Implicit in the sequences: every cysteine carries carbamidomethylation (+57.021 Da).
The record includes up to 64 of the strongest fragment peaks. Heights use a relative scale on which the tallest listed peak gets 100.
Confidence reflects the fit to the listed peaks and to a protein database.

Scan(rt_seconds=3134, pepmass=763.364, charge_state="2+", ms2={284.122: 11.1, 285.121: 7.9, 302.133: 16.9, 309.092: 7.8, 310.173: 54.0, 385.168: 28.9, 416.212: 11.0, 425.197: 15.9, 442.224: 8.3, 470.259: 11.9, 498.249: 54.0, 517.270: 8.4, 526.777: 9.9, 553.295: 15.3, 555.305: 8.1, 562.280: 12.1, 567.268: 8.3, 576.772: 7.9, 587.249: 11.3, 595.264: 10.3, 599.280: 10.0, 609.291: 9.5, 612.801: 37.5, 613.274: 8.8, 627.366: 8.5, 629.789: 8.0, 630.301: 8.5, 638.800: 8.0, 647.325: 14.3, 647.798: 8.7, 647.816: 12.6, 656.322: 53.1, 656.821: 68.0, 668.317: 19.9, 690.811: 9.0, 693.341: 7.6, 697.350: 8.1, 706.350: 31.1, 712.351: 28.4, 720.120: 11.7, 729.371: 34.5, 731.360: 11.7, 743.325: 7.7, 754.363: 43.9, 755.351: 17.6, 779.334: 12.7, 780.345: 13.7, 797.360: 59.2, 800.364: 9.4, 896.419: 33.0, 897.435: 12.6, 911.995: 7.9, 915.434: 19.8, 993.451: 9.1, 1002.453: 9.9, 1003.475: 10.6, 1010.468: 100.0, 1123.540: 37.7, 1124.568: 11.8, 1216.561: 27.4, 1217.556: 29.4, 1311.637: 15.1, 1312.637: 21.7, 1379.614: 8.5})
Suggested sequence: DVSTLNVEDKDYK (0.99)
Molecular formula: C65H104N16O26 | Calculated mass: 1524.7308 Da | Backbone bonds with an ion: 11 of 12 | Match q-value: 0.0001 | Cleavage: one end was not made by the enzyme
Annotation: 310.173 y2 +YK, 425.197 y3 +D, 553.295 y4 +K, 668.317 y5 +D, 797.360 y6 +E, 896.419 y7 +V, 1010.468 y8 +N, 1123.540 y9 +L, 562.280 y9(2+), 612.801 y10(2+) +T, 1311.637 y11 +S, 656.322 y11(2+), 302.133 b3 +DVS, 630.301 b6 +TLN, 729.371 b7 +V, 1216.561 b11, 1379.614 b12 +Y, 780.345 y6-NH3, 993.451 y8-NH3, 647.816 y11-NH3(2+), 697.350 y12-NH3(2+), 284.122 b3-H2O, 385.168 b4-H2O, 498.249 b5-H2O, 613.274 b6-NH3, 712.351 b7-NH3, 754.363 precursor-H2O(2+), 416.212 int STLN, 656.821 y11(2+) isotope, 1217.556 b11 isotope, 1312.637 y11 isotope

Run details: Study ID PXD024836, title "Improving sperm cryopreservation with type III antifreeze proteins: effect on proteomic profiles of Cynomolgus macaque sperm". Sample conditions: organism: Macaca fascicularis; material: sperm. Cleaved with trypsin. MS instrument: timsTOF Pro.